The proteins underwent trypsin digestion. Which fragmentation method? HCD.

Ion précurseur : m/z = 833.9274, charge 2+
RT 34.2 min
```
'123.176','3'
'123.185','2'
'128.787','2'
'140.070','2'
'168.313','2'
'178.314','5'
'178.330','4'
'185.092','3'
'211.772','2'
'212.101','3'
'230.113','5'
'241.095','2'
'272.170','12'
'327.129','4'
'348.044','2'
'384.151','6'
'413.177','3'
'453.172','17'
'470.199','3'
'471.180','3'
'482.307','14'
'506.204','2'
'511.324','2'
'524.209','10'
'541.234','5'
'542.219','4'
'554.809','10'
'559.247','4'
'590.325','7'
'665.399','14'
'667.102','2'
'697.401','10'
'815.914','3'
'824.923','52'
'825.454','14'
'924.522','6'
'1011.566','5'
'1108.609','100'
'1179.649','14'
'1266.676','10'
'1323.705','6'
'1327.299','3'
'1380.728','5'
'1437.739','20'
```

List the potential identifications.
- QTGGGSAPSVQSQPIPR	99%

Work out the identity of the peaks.
185.09 = internal-PS; 212.10 = b2-H2O; 230.11 = b2; 272.17 = y2; 327.13 = b4-NH3; 384.15 = b5-NH3; 470.20 = b6-H2O; 471.18 = b6-NH3; 482.31 = y4; 541.23 = b7-H2O; 542.22 = b7-NH3; 554.81 = y10^2+; 559.25 = b7; 590.33 = y11^2+; 697.40 = y6; 824.92 = p-H2O^2+; 825.45 = y7; 924.52 = y8; 1011.57 = y9; 1108.61 = y10; 1179.65 = y11; 1266.68 = y12; 1323.71 = y13; 1380.73 = y14; 1437.74 = y15

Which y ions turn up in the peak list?
y2, y4, y6, y7, y8, y9, y10, y11, y12, y13, y14 and y15.

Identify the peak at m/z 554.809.
m/z 554.809 corresponds to y10^2+, i.e. the last 10 residues (PSVQSQPIPR), charge 2+.

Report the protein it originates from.
histone deacetylase (AAT19DRAFT_13938, A0A2T0AAC2, Rhodotorula toruloides), residues 389 to 405; the same sequence is also encoded elsewhere (other genes: 2).

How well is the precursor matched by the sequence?
Calculated m/z 833.9290 implies an error of -1.9 ppm.